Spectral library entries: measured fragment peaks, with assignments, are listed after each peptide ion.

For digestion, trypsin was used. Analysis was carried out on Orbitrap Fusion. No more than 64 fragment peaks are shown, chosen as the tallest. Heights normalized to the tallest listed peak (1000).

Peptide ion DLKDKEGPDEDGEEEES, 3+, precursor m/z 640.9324
m/z = 173.128, relInt = 108
m/z = 173.423, relInt = 98
m/z = 175.118, relInt = 88
m/z = 199.072, relInt = 135
m/z = 201.123, relInt = 311, label = a2
m/z = 217.081, relInt = 409, label = y2-H2O
m/z = 229.117, relInt = 60, label = b2
m/z = 241.081, relInt = 257
m/z = 259.092, relInt = 210
m/z = 265.912, relInt = 62
m/z = 314.099, relInt = 61
m/z = 327.168, relInt = 82
m/z = 328.114, relInt = 118
m/z = 332.110, relInt = 85
m/z = 352.115, relInt = 72
m/z = 384.262, relInt = 135
m/z = 411.861, relInt = 59
m/z = 431.135, relInt = 60
m/z = 457.156, relInt = 65, label = internal-PDED
m/z = 472.242, relInt = 124, label = b4
m/z = 519.256, relInt = 107
m/z = 532.824, relInt = 89
m/z = 533.320, relInt = 153
m/z = 533.824, relInt = 294
m/z = 564.958, relInt = 152
m/z = 565.281, relInt = 98
m/z = 565.623, relInt = 58
m/z = 570.964, relInt = 1000
m/z = 578.799, relInt = 108
m/z = 579.285, relInt = 153
m/z = 580.299, relInt = 71
m/z = 587.801, relInt = 84
m/z = 621.779, relInt = 161, label = b11^2
m/z = 623.276, relInt = 113
m/z = 631.778, relInt = 58
m/z = 632.808, relInt = 69
m/z = 650.289, relInt = 65, label = b12^2
m/z = 665.274, relInt = 81
m/z = 674.380, relInt = 72
m/z = 681.383, relInt = 94
m/z = 682.375, relInt = 102
m/z = 683.389, relInt = 81
m/z = 706.307, relInt = 94, label = b13-NH3^2
m/z = 710.380, relInt = 87
m/z = 714.808, relInt = 283, label = b13^2
m/z = 729.370, relInt = 64, label = b6
m/z = 729.804, relInt = 105
m/z = 770.324, relInt = 106, label = b14-H2O^2
m/z = 770.821, relInt = 136, label = b14-NH3^2
m/z = 779.333, relInt = 503, label = b14^2
m/z = 812.421, relInt = 62
m/z = 825.401, relInt = 102
m/z = 830.364, relInt = 65
m/z = 834.847, relInt = 164, label = b15-H2O^2
m/z = 835.337, relInt = 120, label = b15-NH3^2
m/z = 843.854, relInt = 335, label = b15^2
m/z = 844.353, relInt = 432, label = b15^2 M+1
m/z = 845.340, relInt = 60
m/z = 908.386, relInt = 81, label = b16^2
m/z = 1200.511, relInt = 64
m/z = 1201.457, relInt = 116
m/z = 1242.577, relInt = 68
m/z = 1330.536, relInt = 124
m/z = 1465.970, relInt = 59
Posterior probability: 99%

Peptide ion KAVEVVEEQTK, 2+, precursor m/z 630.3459
m/z = 115.807, relInt = 28
m/z = 118.587, relInt = 31
m/z = 129.092, relInt = 61
m/z = 129.101, relInt = 1000, label = y1-H2O
m/z = 130.085, relInt = 75, label = y1-NH3
m/z = 136.075, relInt = 42
m/z = 147.112, relInt = 137, label = y1
m/z = 155.117, relInt = 42
m/z = 168.634, relInt = 36
m/z = 182.128, relInt = 69, label = b2-H2O
m/z = 183.112, relInt = 104, label = b2-NH3
m/z = 183.148, relInt = 96
m/z = 200.138, relInt = 181, label = b2
m/z = 211.010, relInt = 67
m/z = 229.117, relInt = 81, label = internal-VE
m/z = 248.160, relInt = 197, label = y2
m/z = 251.150, relInt = 45
m/z = 281.195, relInt = 93, label = b3-H2O
m/z = 299.206, relInt = 188, label = b3
m/z = 300.152, relInt = 56, label = internal-AVE
m/z = 358.207, relInt = 57, label = y3-H2O
m/z = 359.191, relInt = 46, label = y3-NH3
m/z = 376.218, relInt = 98, label = y3
m/z = 410.237, relInt = 97, label = b4-H2O
m/z = 411.224, relInt = 59, label = b4-NH3
m/z = 428.250, relInt = 110, label = b4
m/z = 482.441, relInt = 72
m/z = 505.258, relInt = 209, label = y4
m/z = 527.316, relInt = 201, label = b5
m/z = 557.283, relInt = 53, label = b10^2
m/z = 577.801, relInt = 88
m/z = 578.053, relInt = 185
m/z = 613.329, relInt = 80
m/z = 621.337, relInt = 216, label = p-H2O^2
m/z = 621.834, relInt = 404, label = p-NH3^2
m/z = 626.386, relInt = 115, label = b6
m/z = 634.301, relInt = 222, label = y5
m/z = 679.392, relInt = 67
m/z = 733.370, relInt = 585, label = y6
m/z = 755.427, relInt = 90, label = b7
m/z = 777.368, relInt = 61
m/z = 832.435, relInt = 374, label = y7
m/z = 879.898, relInt = 58
m/z = 884.089, relInt = 63
m/z = 884.461, relInt = 78, label = b8
m/z = 943.473, relInt = 110, label = y8-H2O
m/z = 961.479, relInt = 584, label = y8
m/z = 1012.517, relInt = 84, label = b9
m/z = 1013.542, relInt = 75
m/z = 1060.544, relInt = 609, label = y9
m/z = 1113.568, relInt = 94, label = b10
m/z = 1131.585, relInt = 521, label = y10
Posterior probability: 99%

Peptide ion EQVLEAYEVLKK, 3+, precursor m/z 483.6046
m/z = 129.065, relInt = 297
m/z = 129.102, relInt = 315, label = y1-H2O
m/z = 130.086, relInt = 110, label = y1-NH3
m/z = 136.075, relInt = 524, label = imm(Y)
m/z = 147.112, relInt = 201, label = y1
m/z = 171.112, relInt = 512
m/z = 173.426, relInt = 93
m/z = 185.164, relInt = 316, label = internal-VL-CO
m/z = 187.144, relInt = 79
m/z = 195.076, relInt = 89
m/z = 199.107, relInt = 281
m/z = 205.118, relInt = 111
m/z = 207.112, relInt = 111
m/z = 212.102, relInt = 189
m/z = 213.159, relInt = 215, label = internal-VL
m/z = 215.138, relInt = 271, label = internal-LE-CO
m/z = 219.149, relInt = 79
m/z = 223.071, relInt = 84
m/z = 240.097, relInt = 699, label = b2-H2O
m/z = 242.186, relInt = 84, label = internal-LK
m/z = 243.133, relInt = 289, label = internal-LE
m/z = 258.108, relInt = 92, label = b2
m/z = 275.207, relInt = 141, label = y2
m/z = 294.144, relInt = 102
m/z = 311.171, relInt = 146
m/z = 314.170, relInt = 88, label = internal-LEA
m/z = 317.192, relInt = 108
m/z = 318.200, relInt = 82
m/z = 339.165, relInt = 303, label = b3-H2O
m/z = 339.204, relInt = 78
m/z = 385.244, relInt = 315
m/z = 388.291, relInt = 185, label = y3
m/z = 390.236, relInt = 127, label = y6^2
m/z = 425.754, relInt = 313, label = y7^2
m/z = 431.284, relInt = 91
m/z = 432.219, relInt = 125
m/z = 433.770, relInt = 627
m/z = 452.284, relInt = 193
m/z = 481.270, relInt = 500, label = y8-H2O^2
m/z = 487.359, relInt = 259, label = y4
m/z = 490.276, relInt = 340, label = y8^2
m/z = 528.323, relInt = 158
m/z = 528.819, relInt = 251
m/z = 546.818, relInt = 710, label = y9^2
m/z = 565.367, relInt = 131
m/z = 577.855, relInt = 82
m/z = 578.357, relInt = 115
m/z = 595.282, relInt = 303
m/z = 596.352, relInt = 318, label = y10^2
m/z = 616.401, relInt = 335, label = y5
m/z = 651.873, relInt = 160, label = y11-NH3^2
m/z = 672.422, relInt = 77
m/z = 703.336, relInt = 92
m/z = 708.368, relInt = 99
m/z = 724.376, relInt = 101
m/z = 728.423, relInt = 78
m/z = 742.388, relInt = 89
m/z = 743.413, relInt = 88
m/z = 769.479, relInt = 1000
m/z = 779.463, relInt = 374, label = y6
m/z = 841.506, relInt = 98
m/z = 850.500, relInt = 609, label = y7
m/z = 961.525, relInt = 79, label = y8-H2O
m/z = 979.539, relInt = 531, label = y8
Posterior probability: 99%